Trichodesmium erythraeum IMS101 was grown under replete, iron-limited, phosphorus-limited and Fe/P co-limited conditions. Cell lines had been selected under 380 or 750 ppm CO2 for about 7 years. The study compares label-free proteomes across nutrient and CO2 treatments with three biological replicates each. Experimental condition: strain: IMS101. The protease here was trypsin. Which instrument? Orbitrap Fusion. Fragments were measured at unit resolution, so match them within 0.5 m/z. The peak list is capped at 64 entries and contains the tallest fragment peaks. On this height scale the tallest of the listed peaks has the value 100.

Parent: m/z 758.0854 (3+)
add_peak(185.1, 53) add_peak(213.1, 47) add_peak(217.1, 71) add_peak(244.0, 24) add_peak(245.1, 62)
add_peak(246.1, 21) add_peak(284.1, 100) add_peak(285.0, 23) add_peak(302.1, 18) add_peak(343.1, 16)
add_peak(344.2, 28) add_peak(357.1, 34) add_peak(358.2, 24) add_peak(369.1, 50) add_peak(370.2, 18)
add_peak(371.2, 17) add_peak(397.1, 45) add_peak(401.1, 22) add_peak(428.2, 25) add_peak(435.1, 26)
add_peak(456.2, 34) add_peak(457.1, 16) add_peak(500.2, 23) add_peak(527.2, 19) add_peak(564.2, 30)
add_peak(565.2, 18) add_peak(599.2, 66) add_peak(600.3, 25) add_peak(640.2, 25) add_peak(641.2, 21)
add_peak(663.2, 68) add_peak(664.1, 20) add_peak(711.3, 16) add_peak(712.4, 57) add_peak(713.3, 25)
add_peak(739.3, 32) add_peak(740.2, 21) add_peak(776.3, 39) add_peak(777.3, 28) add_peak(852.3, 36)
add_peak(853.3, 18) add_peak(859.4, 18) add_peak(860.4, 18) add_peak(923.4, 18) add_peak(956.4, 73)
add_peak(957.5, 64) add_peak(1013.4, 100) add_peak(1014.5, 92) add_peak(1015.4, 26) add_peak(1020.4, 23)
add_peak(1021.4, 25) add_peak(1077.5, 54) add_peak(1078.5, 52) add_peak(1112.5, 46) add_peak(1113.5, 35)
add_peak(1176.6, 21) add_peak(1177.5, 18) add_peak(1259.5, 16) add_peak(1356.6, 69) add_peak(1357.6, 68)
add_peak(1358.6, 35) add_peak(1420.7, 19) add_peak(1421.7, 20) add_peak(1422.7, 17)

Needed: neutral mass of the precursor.
With 1.00728 as the proton mass, (m/z − 1.00728) × 3 = 2271.234 Da.

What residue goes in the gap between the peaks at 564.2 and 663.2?
Subtraction gives 99.0, which matches the residue mass of valine (V) (99.1).

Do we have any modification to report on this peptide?
Yes. Mods: oxidation on M20.

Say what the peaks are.
- 435.1: y3 +LM[Oxidation]R
- 564.2: y4 +E
- 663.2: y5 +V
- 776.3: y6 +I
- 923.4: y7 +F
- 1020.4: y8 +P
- 1077.5: y9 +G
- 1176.6: y10 +V
- 1420.7: y12 +PF
- 213.1: b2 +IV
- 357.1: b4 +SG
- 456.2: b5 +V
- 739.3: b8 +PDA
- 852.3: b9 +I
- 1021.4: y19-H2O(2+)
- 185.1: a2
- 428.2: a5
- 711.3: a8 or y12(2+)
- 664.1: y5 M+1
- 853.3: b9 M+1
- 1177.5: y10 M+1
- 1421.7: y12 M+1

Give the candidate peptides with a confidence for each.
IVSGVPDAIPFVGPFIVELM[Oxidation]R (99%)

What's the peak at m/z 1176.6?
The m/z 1176.6 peak is y10, meaning the last 10 residues (VGPFIVELMR), charge 1+.

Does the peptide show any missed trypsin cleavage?
It has none.

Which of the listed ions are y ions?
y3, y4, y5, y6, y7, y8, y9, y10 and y12.

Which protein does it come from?
Cytochrome b6 (petB, Q116S5), residues 157 to 177.